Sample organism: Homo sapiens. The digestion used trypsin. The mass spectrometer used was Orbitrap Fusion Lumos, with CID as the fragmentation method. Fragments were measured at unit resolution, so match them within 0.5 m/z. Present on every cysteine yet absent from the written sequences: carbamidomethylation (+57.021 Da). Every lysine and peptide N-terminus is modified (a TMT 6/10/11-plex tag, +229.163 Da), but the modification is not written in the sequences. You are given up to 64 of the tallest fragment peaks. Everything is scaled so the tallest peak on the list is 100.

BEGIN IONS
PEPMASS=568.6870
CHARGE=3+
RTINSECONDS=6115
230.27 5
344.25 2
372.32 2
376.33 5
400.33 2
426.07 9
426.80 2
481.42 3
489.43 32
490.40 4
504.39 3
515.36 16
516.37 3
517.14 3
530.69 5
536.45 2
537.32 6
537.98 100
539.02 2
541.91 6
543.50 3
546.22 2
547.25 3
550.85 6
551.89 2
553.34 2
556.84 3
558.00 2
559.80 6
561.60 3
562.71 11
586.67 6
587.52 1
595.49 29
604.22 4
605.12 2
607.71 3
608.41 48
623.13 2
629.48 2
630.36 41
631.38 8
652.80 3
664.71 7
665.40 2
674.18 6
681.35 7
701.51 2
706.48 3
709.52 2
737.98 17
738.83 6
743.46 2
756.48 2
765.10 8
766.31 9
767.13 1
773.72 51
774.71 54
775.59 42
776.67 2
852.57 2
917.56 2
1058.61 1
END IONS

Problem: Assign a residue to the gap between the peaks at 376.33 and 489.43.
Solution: The match is leucine or isoleucine (L/I): gap 113.10, residue mass 113.08.

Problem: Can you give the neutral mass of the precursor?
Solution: 1703.039 Da = 3 × (m/z − 1.00728).

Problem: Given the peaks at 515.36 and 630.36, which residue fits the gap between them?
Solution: The residue matching the gap of 115.00 is aspartate (D), residue mass 115.03.

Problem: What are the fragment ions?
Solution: 376.33 [y1], 481.42 [y4++], 489.43 [y2], 490.40 [y2 isotope], 515.36 [b3], 516.37 [b3 isotope], 537.98 [y5++], 550.85 [b6++], 562.71 [parent-H2O+++], 595.49 [y6++], 608.41 [b7++], 630.36 [b4], 631.38 [b4 isotope]

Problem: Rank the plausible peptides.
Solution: GLDDIKDLK [firm]

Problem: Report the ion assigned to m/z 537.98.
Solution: The ion at m/z 537.98 is y5++, corresponding to the last 5 residues (IKDLK), charge 2+.

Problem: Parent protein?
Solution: Helicase MOV-10 (MOV10, Q9HCE1), residues 853 to 861.

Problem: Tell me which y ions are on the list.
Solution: y1, y2, y4, y5 and y6.

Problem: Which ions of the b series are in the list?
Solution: b3, b4, b6 and b7.